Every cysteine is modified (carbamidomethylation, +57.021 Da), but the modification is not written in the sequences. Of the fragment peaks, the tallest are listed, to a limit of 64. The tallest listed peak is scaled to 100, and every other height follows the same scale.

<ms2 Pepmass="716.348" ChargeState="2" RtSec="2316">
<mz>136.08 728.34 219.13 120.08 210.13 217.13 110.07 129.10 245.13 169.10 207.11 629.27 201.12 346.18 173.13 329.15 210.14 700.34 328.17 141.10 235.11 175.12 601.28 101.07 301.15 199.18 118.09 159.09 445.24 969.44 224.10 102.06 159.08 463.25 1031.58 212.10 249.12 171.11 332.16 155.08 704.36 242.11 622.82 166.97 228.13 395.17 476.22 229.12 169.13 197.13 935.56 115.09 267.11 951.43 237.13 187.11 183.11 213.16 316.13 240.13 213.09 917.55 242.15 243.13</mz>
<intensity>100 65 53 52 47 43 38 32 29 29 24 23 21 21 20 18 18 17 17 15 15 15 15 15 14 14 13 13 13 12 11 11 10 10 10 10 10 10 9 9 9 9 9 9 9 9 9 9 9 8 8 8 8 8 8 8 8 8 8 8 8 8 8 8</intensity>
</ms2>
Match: YAEQHVPGSPFTV
Probability correct: 99%
Modifications: none | Cleavages seen: 6 of 12 | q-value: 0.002
Interpreted peaks: Q immonium = 101.07, E immonium = 102.06, H immonium = 110.07, y1 = 118.09, F immonium = 120.08, Y immonium = 136.08, int. PG = 155.08, int. VP-CO = 169.13, int. VP = 197.13, y2-H2O = 201.12, a2 = 207.11, int. PF-CO = 217.13, y2 = 219.13, int. PGS-H2O = 224.10, b2 = 235.11, int. HV = 237.13, int. PGS = 242.11, int. PF = 245.13, int. FT = 249.12, int. PFT-H2O = 328.17, int. AEQ = 329.15, int. SPF = 332.16, int. PFT = 346.18, int. EQH = 395.17, y4-H2O = 445.24, y4 = 463.25, b9-H2O++ = 476.22, a5 = 601.28, b5 = 629.27, a6 = 700.34, y7 = 704.36, b6 = 728.34, b9-H2O = 951.43, b9 = 969.44

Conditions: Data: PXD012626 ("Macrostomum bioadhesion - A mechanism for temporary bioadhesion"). Taxonomy: Macrostomum lignano. Recorded for this sample: strain: DV1. Digestion protease: trypsin. The instrument was Q Exactive, and the fragmentation method was HCD.